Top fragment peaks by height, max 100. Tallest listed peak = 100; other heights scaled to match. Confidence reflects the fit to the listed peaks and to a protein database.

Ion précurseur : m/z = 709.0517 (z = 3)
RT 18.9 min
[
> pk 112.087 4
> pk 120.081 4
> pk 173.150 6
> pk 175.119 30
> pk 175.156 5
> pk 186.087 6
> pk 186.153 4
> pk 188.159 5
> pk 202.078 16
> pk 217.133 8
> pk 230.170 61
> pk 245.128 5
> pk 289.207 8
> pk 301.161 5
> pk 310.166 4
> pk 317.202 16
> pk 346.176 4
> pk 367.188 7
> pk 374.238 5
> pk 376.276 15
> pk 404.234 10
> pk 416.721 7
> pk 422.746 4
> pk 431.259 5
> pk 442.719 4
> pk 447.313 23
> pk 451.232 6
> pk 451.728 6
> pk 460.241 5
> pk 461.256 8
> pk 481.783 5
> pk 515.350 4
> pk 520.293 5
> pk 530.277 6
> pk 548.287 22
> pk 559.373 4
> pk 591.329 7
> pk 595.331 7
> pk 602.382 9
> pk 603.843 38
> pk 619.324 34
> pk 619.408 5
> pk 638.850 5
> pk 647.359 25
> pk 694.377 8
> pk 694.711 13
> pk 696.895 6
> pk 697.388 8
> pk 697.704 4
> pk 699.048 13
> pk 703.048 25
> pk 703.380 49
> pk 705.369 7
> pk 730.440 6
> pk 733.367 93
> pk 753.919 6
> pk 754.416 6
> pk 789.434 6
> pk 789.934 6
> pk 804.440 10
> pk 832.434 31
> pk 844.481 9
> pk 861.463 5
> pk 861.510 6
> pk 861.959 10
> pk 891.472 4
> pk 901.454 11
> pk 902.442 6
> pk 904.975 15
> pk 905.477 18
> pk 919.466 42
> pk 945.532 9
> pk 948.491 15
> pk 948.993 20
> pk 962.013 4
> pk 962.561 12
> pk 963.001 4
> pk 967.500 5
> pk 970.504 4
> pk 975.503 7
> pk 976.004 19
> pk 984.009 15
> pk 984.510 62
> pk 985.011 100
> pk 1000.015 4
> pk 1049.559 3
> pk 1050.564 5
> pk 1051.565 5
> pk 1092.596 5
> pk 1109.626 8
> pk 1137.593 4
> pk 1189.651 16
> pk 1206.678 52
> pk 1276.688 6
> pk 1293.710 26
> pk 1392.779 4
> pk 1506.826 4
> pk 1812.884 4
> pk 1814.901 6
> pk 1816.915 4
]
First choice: (tmt)-SSGSANVSPFTNQSK(tmt)R
Conf.: firm
Modified residues: a TMT 6/10/11-plex tag on the N-terminus and a TMT 6/10/11-plex tag on K15 | Theoretical neutral mass: 2124.1329 Da | Precursor mass error: +0.2 ppm | Share of listed intensity explained: 65% | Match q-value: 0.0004 | Peptide ends: one end was not made by the enzyme | Residues the ladder does not order: S14-K15
Identified fragments: 733.367 b6, 230.170 whole tag, 1206.678 y8, 703.380 prec-17^3, 919.466 b8, 603.843 y8^2, 619.324 b5, 832.434 b7, 175.119 y1, 1293.710 y9, 703.048 prec-18^3, 647.359 y9^2, 548.287 b4, 905.477 y15^2 M+1, 317.202 b1, 1189.651 y8-17, 904.975 y15^2, 962.561 y6, 901.454 b8-18, 404.234 b2, 804.440 a7, 844.481 y5-17, 945.532 y6-17, 602.382 y3-17, 1109.626 y7, 289.207 a1, 461.256 b3, 217.133 PF-28 internal, 595.331 y8-17^2, 705.369 a6, 591.329 a5, 1276.688 y9-17, 696.895 y10^2, 730.440 y4-17, 530.277 b4-18, 789.934 y12^2 M+1, 754.416 y11^2 M+1, 861.510 y5, 186.087 AN internal, 753.919 y11^2, 789.434 y12^2, 902.442 b8-17, 245.128 PF internal, 1092.596 y7-17, 431.259 y5^2, 481.783 y6^2, 967.500 b15-17^2, 861.463 y14^2, 638.850 y9-17^2, 520.293 a4, 374.238 y4^2, 619.408 y3, 1392.779 y10, 891.472 a8, 346.176 PFT internal, 1506.826 y11, 515.350 y2-17, 112.087 immonium R-17, 120.081 immonium F, 422.746 y5-17^2

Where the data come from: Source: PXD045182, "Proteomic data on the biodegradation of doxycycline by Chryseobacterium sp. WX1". Species of origin: Chryseobacterium sp. P567. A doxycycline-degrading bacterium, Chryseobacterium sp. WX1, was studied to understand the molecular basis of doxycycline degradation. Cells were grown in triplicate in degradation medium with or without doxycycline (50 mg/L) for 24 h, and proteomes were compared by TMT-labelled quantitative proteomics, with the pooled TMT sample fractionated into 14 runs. Digested with trypsin. Instrument: Orbitrap Exploris 480 (fragmentation by HCD).